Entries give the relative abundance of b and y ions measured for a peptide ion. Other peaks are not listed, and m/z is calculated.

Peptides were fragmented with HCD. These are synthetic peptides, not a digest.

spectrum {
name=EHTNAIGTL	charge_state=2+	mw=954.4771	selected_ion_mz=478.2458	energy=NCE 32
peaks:
132.102   100 y1;
553.237   79 b5;
267.109   47 b2;
233.150   26 y2;
666.321   23 b6;
723.342   19 b7;
482.199   13 b4;
368.156   11 b3;
824.390   6 b8;
290.171   4 y3
}

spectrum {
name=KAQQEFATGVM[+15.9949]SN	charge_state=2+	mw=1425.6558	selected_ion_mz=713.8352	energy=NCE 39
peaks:
220.093   100 y2;
133.061   75 y1;
961.474   58 b9;
367.128   52 y3;
585.299   36 b5;
328.198   31 b3;
732.367   31 b6;
803.405   24 b7;
1060.542   19 b10;
200.139   16 b2;
456.257   13 b4;
904.452   10 b8;
402.206   9 b7++;
366.687   7 b6++;
481.241   6 b9++;
452.730   5 b8++;
624.266   3 y6;
466.197   2 y4
}

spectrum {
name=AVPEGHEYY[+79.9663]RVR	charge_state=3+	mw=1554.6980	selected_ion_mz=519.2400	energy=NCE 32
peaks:
693.304   100 y10++;
580.256   50 y8++;
644.777   32 y9++;
171.113   10 b2;
551.745   8 y7++;
836.381   6 y5;
965.424   5 y6;
175.119   4 y1;
673.318   4 y4;
418.694   3 y5++;
483.216   3 y6++;
274.187   1 y2
}

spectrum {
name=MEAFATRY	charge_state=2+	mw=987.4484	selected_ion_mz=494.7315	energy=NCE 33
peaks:
728.373   100 y6;
261.090   46 b2;
657.336   40 y5;
510.267   35 y4;
857.415   35 y7;
332.127   15 b3;
439.230   10 y3;
182.081   5 y1;
338.182   3 y2
}

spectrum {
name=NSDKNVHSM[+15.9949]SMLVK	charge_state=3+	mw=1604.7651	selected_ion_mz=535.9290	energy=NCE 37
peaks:
147.113   100 y1;
558.741   40 b10++;
246.181   29 y2;
559.247   25 b5;
658.315   20 b6;
202.082   18 b2;
223.106   17 b4++;
811.405   17 y7;
624.261   13 b11++;
474.736   11 y8++;
515.225   11 b9++;
359.265   10 y3;
441.707   10 b8++;
577.338   10 y5;
948.464   10 y8;
645.339   7 y11++;
445.204   5 b4;
702.852   5 y12++;
795.374   5 b7;
317.109   4 b3;
746.368   4 y13++;
490.306   3 y4;
581.291   3 y10++
}